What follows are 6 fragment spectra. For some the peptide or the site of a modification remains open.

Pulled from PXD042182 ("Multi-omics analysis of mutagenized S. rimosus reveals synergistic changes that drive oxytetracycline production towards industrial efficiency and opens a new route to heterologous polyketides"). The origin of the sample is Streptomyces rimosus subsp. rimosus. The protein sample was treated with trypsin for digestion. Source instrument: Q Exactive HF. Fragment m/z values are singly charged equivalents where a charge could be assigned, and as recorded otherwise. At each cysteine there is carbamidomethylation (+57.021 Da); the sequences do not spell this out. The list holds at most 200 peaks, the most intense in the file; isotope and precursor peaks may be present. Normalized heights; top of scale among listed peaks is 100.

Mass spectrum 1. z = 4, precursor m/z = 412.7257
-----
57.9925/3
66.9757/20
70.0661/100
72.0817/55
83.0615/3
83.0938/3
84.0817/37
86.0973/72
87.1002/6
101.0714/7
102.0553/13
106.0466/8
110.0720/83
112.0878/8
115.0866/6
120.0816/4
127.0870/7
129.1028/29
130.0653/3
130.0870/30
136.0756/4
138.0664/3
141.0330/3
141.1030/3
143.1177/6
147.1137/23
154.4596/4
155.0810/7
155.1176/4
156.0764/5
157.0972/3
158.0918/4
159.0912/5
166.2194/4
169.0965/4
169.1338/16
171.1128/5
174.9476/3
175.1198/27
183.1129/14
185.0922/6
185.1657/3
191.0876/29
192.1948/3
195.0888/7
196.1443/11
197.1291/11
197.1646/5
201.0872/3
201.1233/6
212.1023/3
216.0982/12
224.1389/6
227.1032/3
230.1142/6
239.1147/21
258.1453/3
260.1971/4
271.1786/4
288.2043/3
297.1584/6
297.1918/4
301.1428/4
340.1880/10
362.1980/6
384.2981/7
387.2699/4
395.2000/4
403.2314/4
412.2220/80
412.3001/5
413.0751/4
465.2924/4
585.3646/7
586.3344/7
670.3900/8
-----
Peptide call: unknown

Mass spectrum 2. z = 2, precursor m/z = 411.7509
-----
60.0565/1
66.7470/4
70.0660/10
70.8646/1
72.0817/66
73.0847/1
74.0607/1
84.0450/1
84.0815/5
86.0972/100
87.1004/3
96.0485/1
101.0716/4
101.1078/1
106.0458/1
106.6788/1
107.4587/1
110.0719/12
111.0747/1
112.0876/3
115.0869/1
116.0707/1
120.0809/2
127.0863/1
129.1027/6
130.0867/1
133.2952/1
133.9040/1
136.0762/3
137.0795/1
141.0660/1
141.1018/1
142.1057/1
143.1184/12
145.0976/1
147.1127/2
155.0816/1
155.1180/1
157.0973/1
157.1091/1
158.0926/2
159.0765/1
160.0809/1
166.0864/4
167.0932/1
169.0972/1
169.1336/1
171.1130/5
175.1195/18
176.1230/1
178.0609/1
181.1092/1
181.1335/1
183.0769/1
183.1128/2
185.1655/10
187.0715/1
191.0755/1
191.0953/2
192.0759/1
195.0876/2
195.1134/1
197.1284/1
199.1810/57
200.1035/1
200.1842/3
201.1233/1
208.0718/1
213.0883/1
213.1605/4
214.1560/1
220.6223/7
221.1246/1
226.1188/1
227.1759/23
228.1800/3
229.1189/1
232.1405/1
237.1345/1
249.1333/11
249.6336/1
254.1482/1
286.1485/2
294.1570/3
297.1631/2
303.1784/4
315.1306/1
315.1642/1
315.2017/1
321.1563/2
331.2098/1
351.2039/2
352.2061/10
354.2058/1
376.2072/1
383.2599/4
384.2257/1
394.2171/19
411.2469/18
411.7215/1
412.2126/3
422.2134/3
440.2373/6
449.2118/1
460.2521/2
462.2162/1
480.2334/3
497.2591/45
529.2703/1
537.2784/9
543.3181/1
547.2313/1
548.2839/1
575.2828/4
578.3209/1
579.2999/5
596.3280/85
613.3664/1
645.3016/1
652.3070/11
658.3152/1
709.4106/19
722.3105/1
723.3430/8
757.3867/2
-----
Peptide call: LLVGHQR 0.98
Fragment ions: 86.0972 -> imm. L/I | 596.3280 -> y5 | 72.0817 -> imm. V | 199.1810 -> a2 | 497.2591 -> y4 | 227.1759 -> b2 | 709.4106 -> y6 | 175.1195 -> y1 | 110.0719 -> imm. H | 249.1333 -> y4++ | 185.1655 -> int LV-CO | 129.1027 -> int VG-CO | 440.2373 -> y3 | 579.2999 -> y5-NH3 | 303.1784 -> y2 | 213.1605 -> int LV | 101.0716 -> imm. Q | 480.2334 -> y4-NH3 | 200.1842 -> a2 iso1 | 112.0876 -> imm. R-NH3 | 294.1570 -> int VGH | 87.1004 -> imm. L/I iso1 | 228.1800 -> b2 iso1 | 422.2134 -> int VGHQ | 286.1485 -> y2-NH3 | 158.0926 -> y1-NH3 | 195.0876 -> int GH | 73.0847 -> imm. V iso1 | 84.0450 -> imm. Q-NH3 | 249.6336 -> y4++ iso1 | 157.0973 -> int VG | 157.1091 -> y1-H2O | 176.1230 -> y1 iso1 | 167.0932 -> int GH-CO | 111.0747 -> imm. H iso1

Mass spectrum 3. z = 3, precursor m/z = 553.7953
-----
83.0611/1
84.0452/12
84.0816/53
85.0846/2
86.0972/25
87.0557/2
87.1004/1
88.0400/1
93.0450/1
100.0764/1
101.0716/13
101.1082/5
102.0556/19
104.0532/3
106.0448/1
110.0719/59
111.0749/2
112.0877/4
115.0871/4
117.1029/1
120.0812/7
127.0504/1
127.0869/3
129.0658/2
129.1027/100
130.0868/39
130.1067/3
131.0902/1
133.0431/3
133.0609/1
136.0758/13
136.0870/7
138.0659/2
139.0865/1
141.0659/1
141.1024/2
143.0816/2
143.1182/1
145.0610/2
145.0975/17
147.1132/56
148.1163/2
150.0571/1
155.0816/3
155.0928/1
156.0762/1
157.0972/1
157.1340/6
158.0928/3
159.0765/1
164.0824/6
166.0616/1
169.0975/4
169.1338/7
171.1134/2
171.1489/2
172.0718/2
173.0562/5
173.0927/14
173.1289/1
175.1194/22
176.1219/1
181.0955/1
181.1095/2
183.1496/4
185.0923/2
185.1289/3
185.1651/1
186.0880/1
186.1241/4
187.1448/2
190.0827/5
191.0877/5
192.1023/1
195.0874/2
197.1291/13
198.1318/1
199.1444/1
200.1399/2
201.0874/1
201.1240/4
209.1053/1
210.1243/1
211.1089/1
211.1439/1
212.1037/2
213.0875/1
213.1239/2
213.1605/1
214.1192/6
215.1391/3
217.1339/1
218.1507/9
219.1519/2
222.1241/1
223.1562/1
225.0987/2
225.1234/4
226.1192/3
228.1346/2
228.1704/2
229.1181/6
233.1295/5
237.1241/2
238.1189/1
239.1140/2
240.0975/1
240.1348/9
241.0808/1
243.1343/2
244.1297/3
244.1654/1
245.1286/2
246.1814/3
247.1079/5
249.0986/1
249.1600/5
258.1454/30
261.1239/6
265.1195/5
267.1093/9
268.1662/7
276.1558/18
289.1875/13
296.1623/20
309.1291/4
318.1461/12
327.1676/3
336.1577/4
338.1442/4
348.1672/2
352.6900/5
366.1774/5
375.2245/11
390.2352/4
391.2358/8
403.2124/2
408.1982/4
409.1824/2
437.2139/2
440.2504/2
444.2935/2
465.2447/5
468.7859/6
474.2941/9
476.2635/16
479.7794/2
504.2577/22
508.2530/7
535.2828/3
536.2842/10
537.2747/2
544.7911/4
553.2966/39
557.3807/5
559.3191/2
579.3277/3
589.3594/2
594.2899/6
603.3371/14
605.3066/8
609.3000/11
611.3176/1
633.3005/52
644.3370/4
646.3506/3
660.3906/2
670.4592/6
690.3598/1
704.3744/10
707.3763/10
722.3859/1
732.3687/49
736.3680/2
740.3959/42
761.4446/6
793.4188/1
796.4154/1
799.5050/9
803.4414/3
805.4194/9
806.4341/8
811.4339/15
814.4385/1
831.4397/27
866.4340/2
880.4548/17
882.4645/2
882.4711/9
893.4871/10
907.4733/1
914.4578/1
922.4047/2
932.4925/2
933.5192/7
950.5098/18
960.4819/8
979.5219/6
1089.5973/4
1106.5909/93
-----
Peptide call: no confident match

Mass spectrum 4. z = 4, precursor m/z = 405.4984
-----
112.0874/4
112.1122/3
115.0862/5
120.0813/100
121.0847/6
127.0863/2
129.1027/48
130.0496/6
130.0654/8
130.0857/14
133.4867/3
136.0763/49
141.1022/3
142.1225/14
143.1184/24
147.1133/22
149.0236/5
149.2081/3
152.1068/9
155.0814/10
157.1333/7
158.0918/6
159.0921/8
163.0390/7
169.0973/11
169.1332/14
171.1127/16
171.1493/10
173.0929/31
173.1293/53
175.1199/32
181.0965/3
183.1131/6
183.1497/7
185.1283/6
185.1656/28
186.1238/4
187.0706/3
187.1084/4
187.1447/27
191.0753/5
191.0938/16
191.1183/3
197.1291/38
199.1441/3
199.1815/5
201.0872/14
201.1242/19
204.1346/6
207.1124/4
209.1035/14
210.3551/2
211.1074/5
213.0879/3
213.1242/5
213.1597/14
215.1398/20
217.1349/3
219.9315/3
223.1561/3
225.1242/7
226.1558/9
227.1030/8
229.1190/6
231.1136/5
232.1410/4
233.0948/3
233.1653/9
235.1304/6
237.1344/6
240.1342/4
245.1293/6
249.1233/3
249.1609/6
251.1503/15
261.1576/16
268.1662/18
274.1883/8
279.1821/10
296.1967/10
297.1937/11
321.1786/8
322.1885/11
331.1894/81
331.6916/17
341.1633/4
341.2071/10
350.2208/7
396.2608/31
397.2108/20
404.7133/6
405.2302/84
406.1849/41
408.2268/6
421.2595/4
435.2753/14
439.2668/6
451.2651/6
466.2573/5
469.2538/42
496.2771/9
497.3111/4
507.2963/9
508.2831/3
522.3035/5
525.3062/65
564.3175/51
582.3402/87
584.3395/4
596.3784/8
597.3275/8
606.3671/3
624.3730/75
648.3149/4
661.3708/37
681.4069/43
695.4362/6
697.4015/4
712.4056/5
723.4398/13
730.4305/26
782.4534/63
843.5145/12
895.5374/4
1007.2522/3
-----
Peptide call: KPAVEVVLTVLHAGGK via the M+1 peak 0.90
Fragment ions: 582.3402 -> y6 | 624.3730 -> b6 | 525.3062 -> b5 | 782.4534 -> y8 | 129.1027 -> y1-H2O | 681.4069 -> y7 | 469.2538 -> y5 | 396.2608 -> b4 | 147.1133 -> y1 | 397.2108 -> int PAVE | 268.1662 -> int PAV | 261.1576 -> y3 | 130.0857 -> y1-NH3 | 723.4398 -> b7 | 322.1885 -> int LHA | 297.1937 -> b3 | 341.2071 -> y7++ | 279.1821 -> b3-H2O | 226.1558 -> b2 | 496.2771 -> int PAVEV | 507.2963 -> b5-H2O | 596.3784 -> a6 | 350.2208 -> int VLH | 204.1346 -> y2 | 439.2668 -> y9-H2O++ | 451.2651 -> int TVLH | 235.1304 -> y5++ | 895.5374 -> y9 | 187.1084 -> y2-NH3 | 497.3111 -> a5 | 421.2595 -> int VLHA | 186.1238 -> y2-H2O | 606.3671 -> b6-H2O | 508.2831 -> b5-NH3

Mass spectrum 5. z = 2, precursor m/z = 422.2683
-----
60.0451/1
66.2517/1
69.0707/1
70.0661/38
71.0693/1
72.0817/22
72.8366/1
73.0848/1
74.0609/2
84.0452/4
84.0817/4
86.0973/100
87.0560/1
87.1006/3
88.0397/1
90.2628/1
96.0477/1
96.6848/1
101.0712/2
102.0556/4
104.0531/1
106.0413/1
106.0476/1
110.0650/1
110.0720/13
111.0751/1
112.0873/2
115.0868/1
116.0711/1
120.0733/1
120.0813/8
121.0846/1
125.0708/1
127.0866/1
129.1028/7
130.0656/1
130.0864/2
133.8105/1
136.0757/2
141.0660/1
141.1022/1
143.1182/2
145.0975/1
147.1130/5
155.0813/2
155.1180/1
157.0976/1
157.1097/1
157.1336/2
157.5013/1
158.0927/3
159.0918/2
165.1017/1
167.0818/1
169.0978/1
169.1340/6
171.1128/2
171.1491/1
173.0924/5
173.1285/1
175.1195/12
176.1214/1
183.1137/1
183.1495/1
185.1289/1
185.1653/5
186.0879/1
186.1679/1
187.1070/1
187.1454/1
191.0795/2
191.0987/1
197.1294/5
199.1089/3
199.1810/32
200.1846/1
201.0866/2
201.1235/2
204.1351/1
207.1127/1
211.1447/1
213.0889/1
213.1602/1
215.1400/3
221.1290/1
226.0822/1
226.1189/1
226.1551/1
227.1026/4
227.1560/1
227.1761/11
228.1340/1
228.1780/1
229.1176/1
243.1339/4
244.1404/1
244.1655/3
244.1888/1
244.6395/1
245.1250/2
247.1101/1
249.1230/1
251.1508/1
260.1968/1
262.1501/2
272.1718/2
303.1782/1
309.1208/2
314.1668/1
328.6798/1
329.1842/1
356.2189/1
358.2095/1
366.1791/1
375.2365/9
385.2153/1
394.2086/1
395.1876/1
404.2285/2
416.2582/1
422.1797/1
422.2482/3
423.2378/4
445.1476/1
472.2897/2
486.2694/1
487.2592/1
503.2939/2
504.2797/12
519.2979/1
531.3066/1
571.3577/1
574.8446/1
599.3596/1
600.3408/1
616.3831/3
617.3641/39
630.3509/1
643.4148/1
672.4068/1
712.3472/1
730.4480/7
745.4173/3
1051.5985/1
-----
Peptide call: LLLELSR 0.98
Fragment ions: 86.0973 -> imm. L/I | 617.3641 -> y5 | 199.1810 -> a2 | 175.1195 -> y1 | 504.2797 -> y4 | 227.1761 -> b2 | 375.2365 -> y3 | 730.4480 -> y6 | 102.0556 -> imm. E | 243.1339 -> int LE | 84.0452 -> imm. E-H2O | 215.1400 -> int LE-CO | 87.1006 -> imm. L/I iso1 | 158.0927 -> y1-NH3 | 245.1250 -> y2-NH3 | 201.1235 -> int LS | 262.1501 -> y2 | 112.0873 -> imm. R-NH3 | 356.2189 -> int LLE | 486.2694 -> y4-H2O | 200.1846 -> a2 iso1 | 173.1285 -> int LS-CO | 358.2095 -> y3-NH3 | 60.0451 -> imm. S | 183.1137 -> int LS-H2O | 600.3408 -> y5-NH3 | 176.1214 -> y1 iso1 | 244.1404 -> y2-H2O | 157.1097 -> y1-H2O | 228.1780 -> b2 iso1

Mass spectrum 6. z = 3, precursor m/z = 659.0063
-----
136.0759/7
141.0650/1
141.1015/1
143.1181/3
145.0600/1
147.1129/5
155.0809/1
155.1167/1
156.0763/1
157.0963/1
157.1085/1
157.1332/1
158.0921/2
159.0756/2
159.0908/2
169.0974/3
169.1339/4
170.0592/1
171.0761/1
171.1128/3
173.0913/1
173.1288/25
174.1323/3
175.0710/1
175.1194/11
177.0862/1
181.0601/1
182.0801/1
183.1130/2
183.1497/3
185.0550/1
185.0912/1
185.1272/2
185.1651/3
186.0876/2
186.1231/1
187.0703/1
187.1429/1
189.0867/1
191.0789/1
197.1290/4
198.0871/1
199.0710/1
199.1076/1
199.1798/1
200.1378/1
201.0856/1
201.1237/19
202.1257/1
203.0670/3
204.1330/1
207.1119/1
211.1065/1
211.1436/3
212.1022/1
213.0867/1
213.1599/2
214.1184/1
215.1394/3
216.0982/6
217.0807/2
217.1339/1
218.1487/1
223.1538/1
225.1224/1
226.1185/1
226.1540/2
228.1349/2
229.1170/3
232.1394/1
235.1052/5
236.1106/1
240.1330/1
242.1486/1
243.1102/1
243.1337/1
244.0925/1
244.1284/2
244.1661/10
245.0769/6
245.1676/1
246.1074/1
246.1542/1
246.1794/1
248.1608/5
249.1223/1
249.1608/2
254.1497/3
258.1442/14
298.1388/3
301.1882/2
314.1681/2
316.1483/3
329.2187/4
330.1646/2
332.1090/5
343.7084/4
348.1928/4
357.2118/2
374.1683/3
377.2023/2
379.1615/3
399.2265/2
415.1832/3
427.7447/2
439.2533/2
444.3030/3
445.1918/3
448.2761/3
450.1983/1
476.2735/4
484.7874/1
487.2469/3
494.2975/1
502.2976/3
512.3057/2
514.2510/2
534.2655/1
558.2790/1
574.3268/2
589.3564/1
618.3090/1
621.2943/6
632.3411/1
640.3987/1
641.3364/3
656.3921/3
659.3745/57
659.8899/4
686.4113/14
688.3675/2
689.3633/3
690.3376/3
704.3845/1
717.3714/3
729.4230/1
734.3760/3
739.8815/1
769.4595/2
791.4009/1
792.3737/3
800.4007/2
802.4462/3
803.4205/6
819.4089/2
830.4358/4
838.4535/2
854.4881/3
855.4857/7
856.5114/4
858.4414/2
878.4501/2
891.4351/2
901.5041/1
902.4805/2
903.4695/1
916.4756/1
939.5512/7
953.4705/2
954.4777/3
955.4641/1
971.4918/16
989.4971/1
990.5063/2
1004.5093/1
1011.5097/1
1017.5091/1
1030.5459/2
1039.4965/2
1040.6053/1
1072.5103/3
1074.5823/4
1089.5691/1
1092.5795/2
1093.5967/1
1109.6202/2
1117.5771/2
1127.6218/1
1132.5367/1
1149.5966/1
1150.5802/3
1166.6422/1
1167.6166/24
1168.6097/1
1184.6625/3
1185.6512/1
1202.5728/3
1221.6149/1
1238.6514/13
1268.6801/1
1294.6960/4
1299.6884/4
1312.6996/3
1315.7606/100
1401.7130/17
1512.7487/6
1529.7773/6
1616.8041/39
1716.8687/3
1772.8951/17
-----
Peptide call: none found